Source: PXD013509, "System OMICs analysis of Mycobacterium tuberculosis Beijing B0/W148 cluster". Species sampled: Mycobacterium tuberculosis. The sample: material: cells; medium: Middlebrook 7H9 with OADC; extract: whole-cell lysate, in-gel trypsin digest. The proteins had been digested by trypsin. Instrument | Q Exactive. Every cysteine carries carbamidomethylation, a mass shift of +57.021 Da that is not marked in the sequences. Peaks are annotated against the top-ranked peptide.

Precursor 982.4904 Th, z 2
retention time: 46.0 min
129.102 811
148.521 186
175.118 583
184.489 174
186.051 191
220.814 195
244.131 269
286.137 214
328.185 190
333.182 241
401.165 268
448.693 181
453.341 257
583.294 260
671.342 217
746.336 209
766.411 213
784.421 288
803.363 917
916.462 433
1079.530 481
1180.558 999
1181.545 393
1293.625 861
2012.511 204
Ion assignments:
175.118,y1 +R
333.182,y3 +GT
583.294,y5 +SY
746.336,y6 +Y
803.363,y7 +G
916.462,y8 +L
1079.530,y9 +Y
1180.558,y10 +T
1293.625,y11 +L
671.342,b7
784.421,b8 +L
766.411,b8-H2O
286.137,LGD internal
401.165,LGDD internal
Sequence: AALGDDKLTYLGYSYGTR
How sure: almost certain, 99%
Chemical formula: C88H134N22O29 | Precursor error: -1.3 ppm | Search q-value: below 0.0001 | Neutral mass: 1962.966 Da